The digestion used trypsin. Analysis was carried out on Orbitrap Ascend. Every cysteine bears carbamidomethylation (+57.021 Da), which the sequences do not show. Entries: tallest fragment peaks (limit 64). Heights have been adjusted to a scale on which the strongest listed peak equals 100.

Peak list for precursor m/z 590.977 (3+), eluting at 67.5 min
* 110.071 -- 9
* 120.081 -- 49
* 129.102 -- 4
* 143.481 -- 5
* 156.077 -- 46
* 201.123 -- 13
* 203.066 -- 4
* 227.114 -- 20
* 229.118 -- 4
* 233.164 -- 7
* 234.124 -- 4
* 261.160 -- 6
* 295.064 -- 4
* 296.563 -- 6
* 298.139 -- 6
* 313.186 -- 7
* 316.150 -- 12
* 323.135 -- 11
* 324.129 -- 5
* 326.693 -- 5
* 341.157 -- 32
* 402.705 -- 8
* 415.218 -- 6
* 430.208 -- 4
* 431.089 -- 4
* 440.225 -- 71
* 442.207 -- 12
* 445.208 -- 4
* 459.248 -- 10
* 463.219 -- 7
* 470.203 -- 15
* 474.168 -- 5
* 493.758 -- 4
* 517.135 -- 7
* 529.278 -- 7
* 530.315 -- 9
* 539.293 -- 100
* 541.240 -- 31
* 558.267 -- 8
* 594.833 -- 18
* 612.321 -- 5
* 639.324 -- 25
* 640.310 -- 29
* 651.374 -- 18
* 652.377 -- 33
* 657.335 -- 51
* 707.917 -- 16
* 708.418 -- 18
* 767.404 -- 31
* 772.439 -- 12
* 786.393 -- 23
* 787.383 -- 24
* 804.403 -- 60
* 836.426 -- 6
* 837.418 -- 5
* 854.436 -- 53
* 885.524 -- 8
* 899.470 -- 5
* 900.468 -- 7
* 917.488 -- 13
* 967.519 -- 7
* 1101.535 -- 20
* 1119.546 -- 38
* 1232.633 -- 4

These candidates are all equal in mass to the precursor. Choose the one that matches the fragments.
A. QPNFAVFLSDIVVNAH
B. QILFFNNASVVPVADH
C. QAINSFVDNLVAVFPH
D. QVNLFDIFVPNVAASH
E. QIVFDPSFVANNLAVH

Best fit: A
Count of matched b and y ions: 16 for A, 1 for B, 2 for C, 1 for D and 2 for E.

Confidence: very high, 99%
Fragment matches: 156.077 y1; 227.114 y2; 341.157 y3; 440.225 y4; 539.293 y5; 652.377 y6; 326.693 y6(2+); 767.404 y7; 854.436 y8; 967.519 y9; 558.267 b5; 657.335 b6; 804.403 b7; 917.488 b8; 1119.546 b10; 1232.633 b11; 324.129 y3-NH3; 836.426 y8-H2O; 837.418 y8-NH3; 323.135 b3-NH3; 470.203 b4-NH3; 541.240 b5-NH3; 639.324 b6-H2O; 640.310 b6-NH3; 786.393 b7-H2O; 787.383 b7-NH3; 899.470 b8-H2O; 900.468 b8-NH3; 1101.535 b10-H2O; 201.123 int(LS); 203.066 int(SD); 229.118 int(DI); 233.164 int(FL-CO); 261.160 int(FL); 298.139 int(LSD-H2O); 313.186 int(VVN); 316.150 int(LSD); 415.218 int(SDIV); 430.208 int(PNFA); 463.219 int(FLSD); 529.278 int(PNFAV); 110.071 immonium H; 120.081 immonium F